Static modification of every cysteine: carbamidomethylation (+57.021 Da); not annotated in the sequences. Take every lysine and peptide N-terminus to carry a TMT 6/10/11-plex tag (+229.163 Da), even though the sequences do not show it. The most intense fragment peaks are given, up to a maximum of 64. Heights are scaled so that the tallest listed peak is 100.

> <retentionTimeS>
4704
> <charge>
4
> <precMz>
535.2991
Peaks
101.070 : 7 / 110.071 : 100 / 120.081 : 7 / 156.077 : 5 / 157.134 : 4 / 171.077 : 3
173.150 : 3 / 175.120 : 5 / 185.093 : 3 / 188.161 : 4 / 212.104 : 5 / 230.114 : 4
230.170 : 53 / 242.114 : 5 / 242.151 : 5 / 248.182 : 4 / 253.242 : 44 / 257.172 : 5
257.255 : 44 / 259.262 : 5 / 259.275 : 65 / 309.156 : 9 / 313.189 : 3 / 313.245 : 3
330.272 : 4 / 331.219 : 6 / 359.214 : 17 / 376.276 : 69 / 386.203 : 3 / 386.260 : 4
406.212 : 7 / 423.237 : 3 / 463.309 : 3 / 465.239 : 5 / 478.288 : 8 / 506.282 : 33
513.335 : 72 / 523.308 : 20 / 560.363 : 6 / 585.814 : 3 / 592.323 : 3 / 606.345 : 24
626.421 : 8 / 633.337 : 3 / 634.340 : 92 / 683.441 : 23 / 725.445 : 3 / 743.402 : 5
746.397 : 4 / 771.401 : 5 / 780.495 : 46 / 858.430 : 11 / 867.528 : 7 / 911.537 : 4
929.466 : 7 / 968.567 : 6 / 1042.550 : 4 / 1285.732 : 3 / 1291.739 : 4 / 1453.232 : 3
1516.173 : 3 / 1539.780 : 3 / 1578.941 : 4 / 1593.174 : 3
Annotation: 376.276 (y1); 513.335 (y2); 257.172 (y2++); 626.421 (y3); 683.441 (y4); 780.495 (y5); 867.528 (y6); 968.567 (y7); 359.214 (b1); 506.282 (b2); 634.340 (b3); 771.401 (b4); 386.203 (b4++); 858.430 (b5); 929.466 (b6); 465.239 (b6++); 1042.550 (b7); 585.814 (b8++); 331.219 (a1); 478.288 (a2); 606.345 (a3); 743.402 (a4); 185.093 (int SP); 212.104 (int QT-H2O); 230.114 (int QT); 242.114 (int SPG); 242.151 (int LQ); 313.189 (int ALQ); 101.070 (imm Q); 110.071 (imm H); 120.081 (imm F); 230.170 (cleaved tag)
Leading candidate: EFQHSALQTSPGIHK
P(correct): 99%
Other contenders: nothing close
Mods: only the fixed ones; Chemical formula: C90[13C]8H154N24[15N]2O27; Explained intensity: 70%; Residues whose order the peaks leave open: none

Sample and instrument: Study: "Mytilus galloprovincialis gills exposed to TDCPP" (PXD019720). In terms of species, the sample is from Mytilus galloprovincialis. Sample conditions: run type: fraction series; material: gills; mixed conditions: control, solvent control (acetone) and TDCPP 10 µg/L at 7 and 28 days; extract: high pH reversed-phase peptide fraction; fraction: fraction 7. The protease used was trypsin. Instrument = LTQ Orbitrap Elite.